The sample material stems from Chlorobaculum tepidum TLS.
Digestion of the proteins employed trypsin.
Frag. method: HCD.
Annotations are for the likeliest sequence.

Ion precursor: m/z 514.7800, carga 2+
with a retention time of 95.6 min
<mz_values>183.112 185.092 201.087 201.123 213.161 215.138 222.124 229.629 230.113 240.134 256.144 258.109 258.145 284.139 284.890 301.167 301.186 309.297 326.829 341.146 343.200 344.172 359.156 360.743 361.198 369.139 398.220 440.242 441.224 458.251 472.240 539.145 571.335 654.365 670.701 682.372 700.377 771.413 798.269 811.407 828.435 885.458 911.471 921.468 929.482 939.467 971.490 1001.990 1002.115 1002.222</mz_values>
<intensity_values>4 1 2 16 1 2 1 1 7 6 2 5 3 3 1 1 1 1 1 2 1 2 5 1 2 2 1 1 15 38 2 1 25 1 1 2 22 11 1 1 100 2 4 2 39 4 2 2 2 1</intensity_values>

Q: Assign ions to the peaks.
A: 828.435 = y7, 929.482 = y8, 458.251 = y3, 571.335 = y4, 700.377 = y5, 201.123 = b2, 441.224 = y3-NH3, 771.413 = y6, 230.113 = internal TGA, 240.134 = b3-H2O, 359.156 = internal TGAE, 258.109 = internal GAE, 183.112 = b2-H2O, 911.471 = y8-H2O, 284.139 = internal PW, 258.145 = b3, 201.087 = internal AE, 361.198 = y2, 256.144 = internal PW-CO, 344.172 = y2-NH3, 682.372 = y5-H2O, 811.407 = y7-NH3, 440.242 = y3-H2O

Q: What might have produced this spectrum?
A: VTGAEIPWR
P(correct): 0.99

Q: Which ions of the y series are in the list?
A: y2, y3, y4, y5, y6, y7 and y8.

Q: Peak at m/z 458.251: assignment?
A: That's y3 at m/z 458.251, in other words the last 3 residues (PWR), charge 1+.

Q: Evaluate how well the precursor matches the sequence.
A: From the calculated m/z, 514.7798, an error of +0.4 ppm follows.

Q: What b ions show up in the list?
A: b2 and b3.